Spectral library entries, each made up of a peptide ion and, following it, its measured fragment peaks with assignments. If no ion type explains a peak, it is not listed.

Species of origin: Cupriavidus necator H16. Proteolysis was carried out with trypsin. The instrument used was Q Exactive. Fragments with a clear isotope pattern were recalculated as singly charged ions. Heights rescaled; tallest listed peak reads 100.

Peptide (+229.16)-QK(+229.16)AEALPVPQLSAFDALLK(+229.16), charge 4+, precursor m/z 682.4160
120.082 = 10 = imm(F)
159.077 = 2 = internal SA
169.134 = 2 = internal PV-CO
197.129 = 1 = internal PV
198.125 = 4 = internal PQ-CO
226.120 = 23 = internal PQ
230.171 = 6 = cleaved tag
263.104 = 4 = internal FD
334.141 = 4 = internal AFD
339.204 = 5 = internal PQL
376.277 = 28 = y1
421.174 = 1 = internal SAFD
422.241 = 1 = internal PVPQ
426.236 = 2 = internal PQLS
489.361 = 26 = y2
602.445 = 10 = y3
673.482 = 8 = y4
786.527 = 1 = b3
788.509 = 7 = y5
887.573 = 1 = a4
915.570 = 9 = b4
935.578 = 5 = y6
958.612 = 3 = a5
986.606 = 20 = b5
1006.614 = 2 = y7
1071.697 = 6 = a6
1081.681 = 2 = b6-H2O
1093.647 = 2 = y8
1099.690 = 63 = b6
1196.743 = 23 = b7
1267.817 = 9 = a8
1295.811 = 100 = b8
1392.870 = 1 = b9
1492.925 = 2 = a10
1520.921 = 16 = b10
1634.008 = 3 = b11
1703.030 = 2 = b12-H2O
Confidence in the match: very strong, 99%

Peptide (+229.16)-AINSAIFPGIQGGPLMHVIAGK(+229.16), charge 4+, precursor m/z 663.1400
101.072 = 15 = imm(Q)
104.054 = 4 = imm(M)
110.072 = 37 = imm(H)
120.082 = 100 = imm(F)
212.105 = 5 = internal GGP
230.172 = 41 = cleaved tag
242.152 = 5 = internal IAG
268.167 = 9 = internal PGI
272.162 = 5 = internal SAI
301.210 = 7 = b1
325.189 = 4 = internal GGPL
376.278 = 41 = y1
396.227 = 4 = internal PGIQ
414.294 = 7 = b2
433.300 = 87 = y2
504.337 = 31 = y3
528.338 = 13 = b3
597.359 = 6 = b4-H2O
615.369 = 29 = b4
617.421 = 42 = y4
658.414 = 11 = a5
668.396 = 5 = b5-H2O
686.406 = 73 = b5
716.490 = 20 = y5
771.493 = 5 = a6
799.491 = 44 = b6
852.510 = 8 = y15^2
853.560 = 9 = y6
946.557 = 17 = b7
984.586 = 6 = y7
1308.772 = 7 = y11
1419.804 = 12 = y12-NH3
1606.929 = 8 = y14
Confidence in the match: very strong, 99%

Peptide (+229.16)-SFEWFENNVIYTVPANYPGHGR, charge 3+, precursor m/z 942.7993
102.056 = 5 = imm(E)
110.072 = 7 = imm(H)
112.088 = 2 = imm(R-NH3)
120.082 = 26 = imm(F)
136.077 = 12 = imm(Y)
141.103 = 4 = internal PA-CO
158.094 = 3 = y1-NH3
159.093 = 6 = imm(W)
169.098 = 7 = internal PA
173.130 = 2 = internal TV-CO
175.120 = 8 = y1
185.166 = 2 = internal VI-CO
186.125 = 3 = internal NV-CO
201.125 = 2 = internal TV
213.161 = 2 = internal VI
214.120 = 3 = internal NV
226.083 = 5 = internal EN-H2O
229.094 = 8 = internal NN
230.172 = 20 = cleaved tag
232.142 = 3 = y2
244.094 = 4 = internal EN
247.109 = 6 = internal YT-H2O
265.117 = 3 = internal YT
277.120 = 6 = internal FE
283.141 = 9 = internal PAN
317.204 = 3 = b1
328.164 = 3 = internal NNV
340.126 = 3 = internal ENN-H2O
352.175 = 3 = y3-NH3
358.138 = 3 = internal ENN
391.163 = 2 = internal FEN
446.205 = 3 = internal PANY
464.273 = 3 = b2
506.248 = 8 = y5-NH3
523.276 = 18 = y5
565.321 = 3 = a3
593.316 = 31 = b3
669.317 = 3 = y6-NH3
686.341 = 6 = y6
751.400 = 6 = a4
779.395 = 44 = b4
800.379 = 7 = y7
871.416 = 6 = y8
898.465 = 4 = a5
908.445 = 4 = b5-H2O
926.464 = 41 = b5
951.446 = 10 = y9-NH3
968.472 = 100 = y9
1055.506 = 30 = b6
1067.541 = 11 = y10
1168.588 = 9 = y11
1169.564 = 9 = b7
1255.593 = 2 = y21^2
1266.570 = 18 = b8-NH3
1283.593 = 55 = b8
1331.650 = 23 = y12
1365.638 = 3 = b9-NH3
1382.662 = 35 = b9
1444.737 = 13 = y13
1495.735 = 3 = b10
Confidence in the match: very strong, 99%

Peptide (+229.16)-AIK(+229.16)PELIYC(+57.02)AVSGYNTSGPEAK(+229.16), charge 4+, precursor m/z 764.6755
102.056 = 10 = imm(E)
133.044 = 11 = imm(C(cam))
136.077 = 91 = imm(Y)
143.119 = 9 = internal AV-CO
155.082 = 15 = internal GP
169.098 = 7 = internal VS-H2O
171.114 = 6 = internal AV
187.109 = 5 = internal VS
198.089 = 7 = internal NT-H2O
199.109 = 12 = internal PE-CO
201.089 = 4 = internal EA
216.099 = 13 = internal NT
227.104 = 13 = internal PE
230.172 = 77 = cleaved tag
278.114 = 7 = internal YN
284.124 = 8 = internal GPE
301.209 = 10 = b1
376.278 = 84 = y1
414.293 = 8 = b2
447.315 = 65 = y2
576.357 = 21 = y3
655.401 = 6 = y4-H2O
673.411 = 82 = y4
730.431 = 50 = y5
771.553 = 23 = b3
817.463 = 25 = y6
893.527 = 5 = b12-H2O^2
918.509 = 9 = y7
997.647 = 26 = b5
1110.733 = 63 = b6
1195.819 = 14 = a7
1223.817 = 100 = b7
1358.884 = 5 = a8
1386.880 = 61 = b8
1518.918 = 26 = a9
1546.910 = 73 = b9
1617.949 = 96 = b10
1689.023 = 6 = a11
1717.015 = 43 = b11
1804.053 = 17 = b12
1843.058 = 25 = b13-H2O
1861.069 = 9 = b13
Confidence in the match: very strong, 99%

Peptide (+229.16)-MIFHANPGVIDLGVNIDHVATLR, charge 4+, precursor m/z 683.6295
110.072 = 100 = imm(H)
112.088 = 2 = imm(R-NH3)
120.082 = 20 = imm(F)
155.083 = 20 = internal PG
157.098 = 4 = internal GV
158.094 = 3 = y1-NH3
175.120 = 20 = y1
200.141 = 5 = internal NI-CO
201.125 = 5 = internal ID-CO
209.141 = 3 = internal HV-CO
212.105 = 5 = internal NP
228.136 = 3 = internal NI
229.120 = 7 = internal ID
230.172 = 25 = cleaved tag
237.136 = 3 = internal HV
253.094 = 5 = internal DH
254.152 = 19 = internal PGV
269.127 = 3 = internal NPG
271.142 = 3 = internal GVN
286.141 = 7 = internal DLG
333.219 = 3 = a1
361.213 = 13 = b1
385.211 = 4 = internal GVID
389.252 = 4 = y3
446.303 = 6 = a2
460.290 = 19 = y4
474.298 = 25 = b2
482.264 = 12 = internal PGVID
559.359 = 16 = y5
593.371 = 7 = a3
621.366 = 69 = b3
696.418 = 42 = y6
730.431 = 16 = a4
758.426 = 56 = b4
801.470 = 4 = a5
811.446 = 26 = y7
829.463 = 27 = b5
846.484 = 4 = y16^2
915.512 = 11 = a6
924.534 = 8 = y8
943.507 = 58 = b6
1038.572 = 23 = y9
1040.559 = 5 = b7
1080.556 = 9 = b8-NH3
1097.582 = 25 = b8
1137.639 = 5 = y10
1168.653 = 8 = a9
1194.664 = 24 = y11
1196.650 = 20 = b9
1307.747 = 9 = y12
1309.739 = 6 = b10
1407.736 = 5 = b11-NH3
1422.771 = 13 = y13
1424.762 = 23 = b11
1594.866 = 9 = b13
Confidence in the match: very strong, 99%